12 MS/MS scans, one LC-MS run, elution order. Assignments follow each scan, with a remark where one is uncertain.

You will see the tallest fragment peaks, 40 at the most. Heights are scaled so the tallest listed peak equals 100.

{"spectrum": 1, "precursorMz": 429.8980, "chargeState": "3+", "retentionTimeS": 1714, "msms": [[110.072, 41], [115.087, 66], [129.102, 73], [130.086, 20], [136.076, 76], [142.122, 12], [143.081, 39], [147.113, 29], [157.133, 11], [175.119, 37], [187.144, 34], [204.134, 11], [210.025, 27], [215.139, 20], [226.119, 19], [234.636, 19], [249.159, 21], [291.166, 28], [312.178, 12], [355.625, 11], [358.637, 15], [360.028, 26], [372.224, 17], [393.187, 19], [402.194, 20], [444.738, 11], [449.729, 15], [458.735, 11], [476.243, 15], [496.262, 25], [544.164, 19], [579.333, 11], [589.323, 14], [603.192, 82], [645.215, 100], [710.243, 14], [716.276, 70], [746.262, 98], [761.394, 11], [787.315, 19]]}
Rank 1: RTTHYGSLPQK
Confidence in the match: leaning, 70%
Assigned peaks:
| m/z | ion |
|---|---|
| 110.072 | imm(H) |
| 129.102 | y1-H2O |
| 130.086 | y1-NH3 |
| 136.076 | imm(Y) |
| 147.113 | y1 |
| 372.224 | y3 |
| 393.187 | b7-H2O(2+) |
| 402.194 | b7(2+) |
| 449.729 | b8-H2O(2+) |
| 458.735 | b8(2+) |
| 496.262 | b4 |

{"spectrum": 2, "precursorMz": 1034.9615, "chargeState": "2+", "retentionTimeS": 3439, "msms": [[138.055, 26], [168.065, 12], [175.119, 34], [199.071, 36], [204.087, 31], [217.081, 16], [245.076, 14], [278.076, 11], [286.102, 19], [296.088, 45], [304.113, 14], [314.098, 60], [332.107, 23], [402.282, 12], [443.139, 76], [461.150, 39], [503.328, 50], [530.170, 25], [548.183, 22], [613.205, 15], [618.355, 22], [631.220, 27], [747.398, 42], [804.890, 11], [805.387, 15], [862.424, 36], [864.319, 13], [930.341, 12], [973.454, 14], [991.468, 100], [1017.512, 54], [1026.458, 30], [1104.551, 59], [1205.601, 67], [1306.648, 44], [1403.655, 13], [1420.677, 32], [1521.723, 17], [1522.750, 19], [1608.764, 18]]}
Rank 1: (+27.99)-ESSESTNTTIEDEDTKVR
Confidence in the match: leaning, 80%
Runners-up: ESS(+27.99)ESTNTTIEDEDTKVR (doubtful, 5%)
From protein: Calcium/calmodulin-dependent protein kinase type II subunit alpha (Camk2a, P11798) | Position in protein: 329-346 | Species: Mus musculus
Assigned peaks under the best match:
| m/z | ion |
|---|---|
| 175.119 | y1 |
| 217.081 | a2 |
| 245.076 | b2 |
| 304.113 | a3 |
| 314.098 | b3-H2O |
| 332.107 | b3 |
| 402.282 | y3 |
| 443.139 | b4-H2O |
| 461.150 | b4 |
| 503.328 | y4 |
| 530.170 | b5-H2O |
| 548.183 | b5 |
| 618.355 | y5 |
| 631.220 | b6-H2O |
| 747.398 | y6 |
| 804.890 | y14(2+) |
| 805.387 | y14(2+) isotope |
| 862.424 | y7 |
| 864.319 | b8 |
| 973.454 | y8-H2O |
| 991.468 | y8 |
| 1104.551 | y9 |
| 1205.601 | y10 |
| 1306.648 | y11 |
| 1403.655 | y12-NH3 |
| 1420.677 | y12 |
| 1521.723 | y13 |
| 1608.764 | y14 |

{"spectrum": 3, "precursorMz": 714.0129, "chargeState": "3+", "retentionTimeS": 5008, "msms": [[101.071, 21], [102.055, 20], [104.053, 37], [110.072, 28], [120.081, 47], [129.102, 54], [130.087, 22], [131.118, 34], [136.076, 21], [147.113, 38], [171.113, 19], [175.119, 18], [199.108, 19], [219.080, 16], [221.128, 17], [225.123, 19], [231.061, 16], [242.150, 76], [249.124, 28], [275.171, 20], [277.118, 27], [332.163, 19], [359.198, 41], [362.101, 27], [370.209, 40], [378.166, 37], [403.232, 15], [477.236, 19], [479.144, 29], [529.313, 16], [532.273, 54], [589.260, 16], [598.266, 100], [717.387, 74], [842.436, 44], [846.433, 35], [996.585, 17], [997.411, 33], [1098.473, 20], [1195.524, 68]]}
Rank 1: LQQVTFEVPTC(+47.98)EGKEQQK
Confidence in the match: fairly confident, 90%
Calculated monoisotopic mass: 2139.0154 Da | Precursor error: +0.7 ppm | Explained intensity: 75% | From protein: Synaptoporin (Synpr, Q8BGN8) | Position in protein: 51-68 | Species: Mus musculus
Assigned peaks:
| m/z | ion |
|---|---|
| 101.071 | imm(Q) |
| 102.055 | imm(E) |
| 120.081 | imm(F) |
| 129.102 | y1-H2O |
| 130.087 | y1-NH3 |
| 147.113 | y1 |
| 171.113 | int. PT-CO |
| 199.108 | int. PT |
| 221.128 | int. TF-CO |
| 225.123 | b2-NH3 |
| 242.150 | b2 |
| 249.124 | int. TF |
| 275.171 | y2 |
| 277.118 | int. FE |
| 359.198 | y6(2+) |
| 370.209 | b3 |
| 378.166 | int. TFE |
| 403.232 | y3 |
| 477.236 | int. VTFE |
| 479.144 | int. PTC(+47.98)E |
| 532.273 | y4 |
| 589.260 | y10-H2O(2+) |
| 598.266 | y10(2+) |
| 717.387 | b6 |
| 846.433 | b7 |
| 1098.473 | y9 |
| 1195.524 | y10 |

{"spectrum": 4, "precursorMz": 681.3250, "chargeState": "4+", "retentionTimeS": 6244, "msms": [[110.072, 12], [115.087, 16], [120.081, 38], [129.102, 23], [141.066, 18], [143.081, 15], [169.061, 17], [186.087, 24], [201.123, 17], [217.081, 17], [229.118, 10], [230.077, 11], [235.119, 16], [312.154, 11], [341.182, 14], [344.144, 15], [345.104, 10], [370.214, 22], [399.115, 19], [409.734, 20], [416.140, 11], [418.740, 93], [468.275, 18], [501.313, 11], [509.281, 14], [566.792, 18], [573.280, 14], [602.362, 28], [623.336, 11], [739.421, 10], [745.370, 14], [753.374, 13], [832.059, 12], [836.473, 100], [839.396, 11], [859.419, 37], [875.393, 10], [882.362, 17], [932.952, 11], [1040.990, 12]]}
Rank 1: ANDDLLSEFPDKFGSC(+47.98)VPHTTRPK
Confidence in the match: doubtful, 35%
Assigned peaks:
| m/z | ion |
|---|---|
| 110.072 | imm(H) |
| 120.081 | imm(F) |
| 129.102 | y1-H2O |
| 169.061 | b2-NH3 |
| 186.087 | b2 |
| 201.123 | int. LS |
| 217.081 | int. SE |
| 229.118 | int. DL |
| 230.077 | int. ND |
| 235.119 | int. PH |
| 341.182 | int. PDK |
| 344.144 | int. DDL |
| 345.104 | int. NDD |
| 370.214 | y6(2+) |
| 399.115 | b4-NH3 |
| 409.734 | y7-H2O(2+) |
| 416.140 | b4 |
| 418.740 | y7(2+) |
| 468.275 | y8(2+) |
| 501.313 | y4 |
| 573.280 | y15(3+) |
| 602.362 | y5 |
| 739.421 | y6 |
| 753.374 | y13(2+) |
| 836.473 | y7 |
| 859.419 | y15(2+) |
| 932.952 | y16(2+) |
| 1040.990 | y18(2+) |

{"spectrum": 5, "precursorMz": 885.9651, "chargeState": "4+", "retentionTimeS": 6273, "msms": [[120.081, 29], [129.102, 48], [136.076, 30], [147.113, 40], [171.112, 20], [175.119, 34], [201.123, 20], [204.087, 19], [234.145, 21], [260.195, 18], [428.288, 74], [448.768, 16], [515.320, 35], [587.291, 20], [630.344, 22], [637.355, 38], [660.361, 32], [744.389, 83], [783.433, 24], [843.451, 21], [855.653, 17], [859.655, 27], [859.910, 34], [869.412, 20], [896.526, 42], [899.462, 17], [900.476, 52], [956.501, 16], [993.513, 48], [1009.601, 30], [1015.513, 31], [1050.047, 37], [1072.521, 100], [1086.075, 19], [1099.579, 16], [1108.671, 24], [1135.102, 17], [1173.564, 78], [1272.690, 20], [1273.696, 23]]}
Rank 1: TSPQQKLIIVEGC(+47.98)QRQGAIVAVTGDGVNDSPALK
Confidence in the match: leaning, 80%
Assigned peaks:
| m/z | ion |
|---|---|
| 129.102 | y1-H2O |
| 147.113 | y1 |
| 171.112 | int. VA |
| 201.123 | int. VT |
| 260.195 | y2 |
| 428.288 | y4 |
| 448.768 | b8(2+) |
| 515.320 | y5 |
| 587.291 | y12(2+) |
| 630.344 | y6 |
| 744.389 | y7 |
| 783.433 | b7 |
| 843.451 | y8 |
| 896.526 | b8 |
| 900.476 | y9 |
| 993.513 | b18(2+) |
| 1009.601 | b9 |
| 1015.513 | y10 |
| 1050.047 | b19(2+) |
| 1072.521 | y11 |
| 1099.579 | b20(2+) |
| 1108.671 | b10 |
| 1135.102 | b21(2+) |
| 1173.564 | y12 |

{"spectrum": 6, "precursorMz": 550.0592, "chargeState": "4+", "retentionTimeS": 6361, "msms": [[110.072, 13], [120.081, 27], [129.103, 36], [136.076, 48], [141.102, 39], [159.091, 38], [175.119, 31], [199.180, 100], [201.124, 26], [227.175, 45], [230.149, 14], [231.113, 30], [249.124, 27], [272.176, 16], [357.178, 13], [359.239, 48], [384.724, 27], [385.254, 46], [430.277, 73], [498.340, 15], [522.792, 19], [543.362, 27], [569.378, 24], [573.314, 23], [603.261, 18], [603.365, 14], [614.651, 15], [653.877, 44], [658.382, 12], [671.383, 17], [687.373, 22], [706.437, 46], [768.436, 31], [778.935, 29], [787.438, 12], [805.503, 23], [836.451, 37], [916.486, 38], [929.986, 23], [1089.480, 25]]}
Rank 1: LIIWDSYTTNK(+57.02)VHAIPLR
Confidence in the match: leaning, 70%
Assigned peaks:
| m/z | ion |
|---|---|
| 110.072 | imm(H) |
| 136.076 | imm(Y) |
| 159.091 | imm(W) |
| 175.119 | y1 |
| 199.180 | a2 |
| 227.175 | b2 |
| 385.254 | y3 |
| 498.340 | y4 |
| 569.378 | y5 |
| 603.365 | y10(2+) |
| 653.877 | y11(2+) |
| 706.437 | y6 |
| 778.935 | y13(2+) |
| 805.503 | y7 |
| 836.451 | y14(2+) |

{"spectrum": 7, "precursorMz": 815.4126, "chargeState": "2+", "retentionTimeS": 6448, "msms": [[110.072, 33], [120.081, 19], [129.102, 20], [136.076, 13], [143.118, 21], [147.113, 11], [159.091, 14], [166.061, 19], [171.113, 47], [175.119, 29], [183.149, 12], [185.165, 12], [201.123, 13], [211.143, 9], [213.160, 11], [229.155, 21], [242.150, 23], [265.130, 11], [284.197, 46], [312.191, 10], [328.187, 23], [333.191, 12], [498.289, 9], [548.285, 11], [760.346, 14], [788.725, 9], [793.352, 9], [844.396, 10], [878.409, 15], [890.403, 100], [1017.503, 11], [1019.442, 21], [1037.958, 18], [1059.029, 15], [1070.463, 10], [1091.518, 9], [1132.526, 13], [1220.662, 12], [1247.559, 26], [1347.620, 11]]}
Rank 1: AVLVDLEPGTMDS(+27.99)VR
Confidence in the match: tentative, 55%
Runners-up: AVLVDLEPGT(+27.99)MDSVR (doubtful, 30%)
Assigned peaks under the best match:
| m/z | ion |
|---|---|
| 143.118 | a2 |
| 171.113 | b2 |
| 175.119 | y1 |
| 185.165 | int. VL-CO |
| 213.160 | int. VL |
| 284.197 | b3 |
| 328.187 | int. LVD |
| 498.289 | b5 |
| 793.352 | y7 |
| 890.403 | y8 |
| 1019.442 | y9 |
| 1132.526 | y10 |
| 1247.559 | y11 |

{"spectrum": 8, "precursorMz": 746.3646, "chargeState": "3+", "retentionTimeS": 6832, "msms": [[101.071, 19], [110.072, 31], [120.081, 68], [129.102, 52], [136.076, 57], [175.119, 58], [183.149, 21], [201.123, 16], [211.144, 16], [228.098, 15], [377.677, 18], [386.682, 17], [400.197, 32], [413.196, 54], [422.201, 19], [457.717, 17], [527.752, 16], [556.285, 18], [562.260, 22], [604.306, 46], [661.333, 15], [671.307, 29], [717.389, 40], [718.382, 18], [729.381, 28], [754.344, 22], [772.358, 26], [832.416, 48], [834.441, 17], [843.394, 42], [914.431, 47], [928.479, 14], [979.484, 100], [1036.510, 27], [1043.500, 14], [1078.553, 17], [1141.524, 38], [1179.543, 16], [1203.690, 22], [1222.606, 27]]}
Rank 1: (+27.99)-RGTGGVDTAATGSVFDISNLDR
Confidence in the match: leaning, 75%
Runners-up: RGT(+27.99)GGVDTAATGSVFDISNLDR (doubtful, 5%)
From protein: Creatine kinase U-type, mitochondrial (Ckmt1, P30275) | Position in protein: 354-375 | Species: Mus musculus
Assigned peaks under the best match:
| m/z | ion |
|---|---|
| 120.081 | imm(F) |
| 175.119 | y1 |
| 201.123 | int. IS |
| 377.677 | b8-H2O(2+) |
| 386.682 | b8(2+) |
| 400.197 | b4 |
| 413.196 | b9-H2O(2+) |
| 422.201 | b9(2+) |
| 457.717 | b10(2+) |
| 527.752 | b12-H2O(2+) |
| 556.285 | b6 |
| 604.306 | y5 |
| 671.307 | b7 |
| 717.389 | y6 |
| 754.344 | b8-H2O |
| 772.358 | b8 |
| 832.416 | y7 |
| 843.394 | b9 |
| 914.431 | b10 |
| 979.484 | y8 |
| 1078.553 | y9 |
| 1141.524 | b13-H2O |
| 1222.606 | y11 |

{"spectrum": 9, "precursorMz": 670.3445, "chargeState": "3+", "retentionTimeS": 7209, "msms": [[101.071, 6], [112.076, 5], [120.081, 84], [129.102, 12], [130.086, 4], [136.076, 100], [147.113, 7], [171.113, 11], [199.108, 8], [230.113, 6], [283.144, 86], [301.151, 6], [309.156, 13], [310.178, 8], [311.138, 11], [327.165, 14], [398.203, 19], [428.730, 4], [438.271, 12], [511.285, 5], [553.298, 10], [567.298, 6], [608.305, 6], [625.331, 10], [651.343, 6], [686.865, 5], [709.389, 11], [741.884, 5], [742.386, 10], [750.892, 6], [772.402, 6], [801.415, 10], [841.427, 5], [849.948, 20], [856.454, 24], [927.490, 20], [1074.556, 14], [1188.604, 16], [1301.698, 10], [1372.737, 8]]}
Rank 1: YFPTQALNFAFK(+27.99)DKYK
Confidence in the match: fairly confident, 90%
Calculated monoisotopic mass: 2008.0094 Da | Precursor error: +1.1 ppm | Explained intensity: 96%
Assigned peaks:
| m/z | ion |
|---|---|
| 101.071 | imm(Q) |
| 120.081 | imm(F) |
| 129.102 | y1-H2O |
| 130.086 | y1-NH3 |
| 136.076 | imm(Y) |
| 147.113 | y1 |
| 171.113 | int. PT-CO |
| 199.108 | int. PT |
| 230.113 | int. TQ |
| 283.144 | a2 |
| 301.151 | int. TQA |
| 309.156 | int. PTQ-H2O |
| 310.178 | y2 |
| 311.138 | b2 |
| 327.165 | int. PTQ |
| 398.203 | int. PTQA |
| 428.730 | y6(2+) |
| 438.271 | y3 |
| 511.285 | int. PTQAL |
| 553.298 | y4 |
| 625.331 | int. PTQALN |
| 651.343 | y10(2+) |
| 686.865 | y11(2+) |
| 709.389 | y5 |
| 741.884 | y12-H2O(2+) |
| 742.386 | y12-NH3(2+) |
| 750.892 | y12(2+) |
| 801.415 | y13(2+) |
| 841.427 | b14-H2O(2+) |
| 849.948 | y14(2+) |
| 856.454 | y6 |
| 927.490 | y7 |
| 1074.556 | y8 |
| 1188.604 | y9 |
| 1301.698 | y10 |
| 1372.737 | y11 |

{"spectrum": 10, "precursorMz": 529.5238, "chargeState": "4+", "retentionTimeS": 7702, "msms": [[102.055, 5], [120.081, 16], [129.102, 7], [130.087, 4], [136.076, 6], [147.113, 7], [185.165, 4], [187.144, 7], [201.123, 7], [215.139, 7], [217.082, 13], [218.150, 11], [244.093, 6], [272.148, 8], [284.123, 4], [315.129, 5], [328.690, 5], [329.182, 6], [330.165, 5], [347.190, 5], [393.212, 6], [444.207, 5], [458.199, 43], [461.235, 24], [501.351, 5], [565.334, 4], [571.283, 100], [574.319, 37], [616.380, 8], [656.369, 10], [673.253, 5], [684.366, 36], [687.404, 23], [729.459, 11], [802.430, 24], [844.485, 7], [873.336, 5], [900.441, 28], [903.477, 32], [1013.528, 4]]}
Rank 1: (+27.99)-GHYTEGAELVDSVLDVVRK
Confidence in the match: doubtful, 35%
Assigned peaks:
| m/z | ion |
|---|---|
| 102.055 | imm(E) |
| 129.102 | y1-H2O |
| 130.087 | y1-NH3 |
| 136.076 | imm(Y) |
| 147.113 | y1 |
| 501.351 | y4 |
| 565.334 | y10(2+) |
| 616.380 | y5 |
| 673.253 | b6 |
| 729.459 | y6 |
| 873.336 | b8 |

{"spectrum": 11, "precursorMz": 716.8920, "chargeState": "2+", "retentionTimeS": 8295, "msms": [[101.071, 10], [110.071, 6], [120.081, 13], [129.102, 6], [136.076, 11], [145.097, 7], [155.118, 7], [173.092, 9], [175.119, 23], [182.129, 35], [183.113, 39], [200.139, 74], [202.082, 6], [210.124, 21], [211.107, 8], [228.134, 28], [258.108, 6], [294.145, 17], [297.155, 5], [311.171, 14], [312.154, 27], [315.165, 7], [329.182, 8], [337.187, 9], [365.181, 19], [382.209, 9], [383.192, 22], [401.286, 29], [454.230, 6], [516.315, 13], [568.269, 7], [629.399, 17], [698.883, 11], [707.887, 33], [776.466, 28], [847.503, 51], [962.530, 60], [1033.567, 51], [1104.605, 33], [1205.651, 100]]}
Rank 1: QVTAADAFLDLIR
Confidence in the match: confident, 99%
Calculated monoisotopic mass: 1431.7722 Da | Precursor error: -1.9 ppm | Explained intensity: 80% | From protein: Excitatory amino acid transporter 1 (Slc1a3, P56564) | Position in protein: 163-175 | Species: Mus musculus
Assigned peaks:
| m/z | ion |
|---|---|
| 101.071 | a1 |
| 120.081 | imm(F) |
| 145.097 | int. TA-CO |
| 173.092 | int. TA |
| 175.119 | y1 |
| 200.139 | a2 |
| 210.124 | b2-H2O |
| 211.107 | b2-NH3 |
| 228.134 | b2 |
| 258.108 | int. AAD |
| 311.171 | b3-H2O |
| 312.154 | b3-NH3 |
| 329.182 | b3 |
| 382.209 | b4-H2O |
| 383.192 | b4-NH3 |
| 401.286 | y3 |
| 454.230 | b5-NH3 |
| 516.315 | y4 |
| 568.269 | b6-H2O |
| 629.399 | y5 |
| 707.887 | parent-H2O(2+) |
| 776.466 | y6 |
| 847.503 | y7 |
| 962.530 | y8 |
| 1033.567 | y9 |
| 1104.605 | y10 |
| 1205.651 | y11 |

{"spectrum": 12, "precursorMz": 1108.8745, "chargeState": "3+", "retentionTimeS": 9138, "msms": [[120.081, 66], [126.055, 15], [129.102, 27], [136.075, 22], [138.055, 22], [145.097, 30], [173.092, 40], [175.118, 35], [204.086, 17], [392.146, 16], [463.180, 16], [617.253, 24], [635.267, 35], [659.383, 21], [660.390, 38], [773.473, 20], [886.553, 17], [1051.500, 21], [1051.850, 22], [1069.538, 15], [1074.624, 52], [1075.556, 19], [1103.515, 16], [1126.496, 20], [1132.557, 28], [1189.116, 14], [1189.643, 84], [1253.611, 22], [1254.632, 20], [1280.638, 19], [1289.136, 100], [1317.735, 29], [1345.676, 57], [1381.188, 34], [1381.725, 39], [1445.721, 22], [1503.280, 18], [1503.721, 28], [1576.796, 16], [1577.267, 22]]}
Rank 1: TAFDEAIAELDTLSEESYKDSTLIMQLLR and a sodium ion in place of a proton (+21.982 Da), position not fixed by the fragments
Confidence in the match: fairly confident, 90%
From protein: 14-3-3 protein zeta/delta (Ywhaz, P63101) | Position in protein: 194-222 | Species: Mus musculus
Assigned peaks:
| m/z | ion |
|---|---|
| 120.081 | imm(F) |
| 136.075 | imm(Y) |
| 145.097 | a2 |
| 173.092 | b2 |
| 175.118 | y1 |
| 392.146 | int. FDE |
| 463.180 | int. AFDE |
| 617.253 | b6-H2O |
| 635.267 | b6 |
| 659.383 | y11(2+) |
| 660.390 | y5 |
| 773.473 | y6 |
| 886.553 | y7 |
| 1074.624 | y9 |
| 1132.557 | y19(2+) |
| 1189.116 | y20(2+) |
| 1189.643 | y10 |
| 1253.611 | y21(2+) |
| 1280.638 | y22-NH3(2+) |
| 1289.136 | y22(2+) |
| 1317.735 | y11 |
| 1345.676 | y23(2+) |
| 1381.188 | y24(2+) |
| 1445.721 | y25(2+) |
| 1576.796 | y27(2+) |

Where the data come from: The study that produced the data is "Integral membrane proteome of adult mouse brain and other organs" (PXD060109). This one is from Mus musculus. The proteins were cleaved with trypsin.